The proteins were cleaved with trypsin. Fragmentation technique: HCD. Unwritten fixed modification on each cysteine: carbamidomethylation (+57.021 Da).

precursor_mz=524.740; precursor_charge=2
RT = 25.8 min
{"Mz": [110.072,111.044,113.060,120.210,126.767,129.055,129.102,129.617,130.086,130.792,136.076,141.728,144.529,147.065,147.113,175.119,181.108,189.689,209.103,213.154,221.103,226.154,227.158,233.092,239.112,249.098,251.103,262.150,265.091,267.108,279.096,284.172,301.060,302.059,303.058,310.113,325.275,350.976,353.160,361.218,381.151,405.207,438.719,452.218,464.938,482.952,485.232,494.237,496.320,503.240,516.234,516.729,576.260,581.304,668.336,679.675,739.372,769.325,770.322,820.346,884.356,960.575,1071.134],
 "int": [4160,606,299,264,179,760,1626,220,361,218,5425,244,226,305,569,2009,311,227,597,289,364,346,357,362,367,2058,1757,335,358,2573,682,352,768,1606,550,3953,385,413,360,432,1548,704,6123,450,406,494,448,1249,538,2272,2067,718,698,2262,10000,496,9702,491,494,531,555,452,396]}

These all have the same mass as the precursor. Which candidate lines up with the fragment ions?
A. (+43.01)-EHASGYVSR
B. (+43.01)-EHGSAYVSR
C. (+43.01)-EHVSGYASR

(+43.01)-EHASGYVSR, candidate A. Looking at matched b and y ions, we get 9 for A, 6 for B and 5 for C.

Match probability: 90%
Labelled peaks:
y6 668.336
y7 739.372
y8^2 438.719
immonium Y 136.076
immonium H 110.072
b2 310.113
y5 581.304
prec-NH3^2 516.234
y1 175.119
b3 381.151
int. HA 209.103
b7-H2O iso1 770.322
b7-H2O 769.325
y3 361.218
a3 353.160
y2 262.150
int. HA-CO 181.108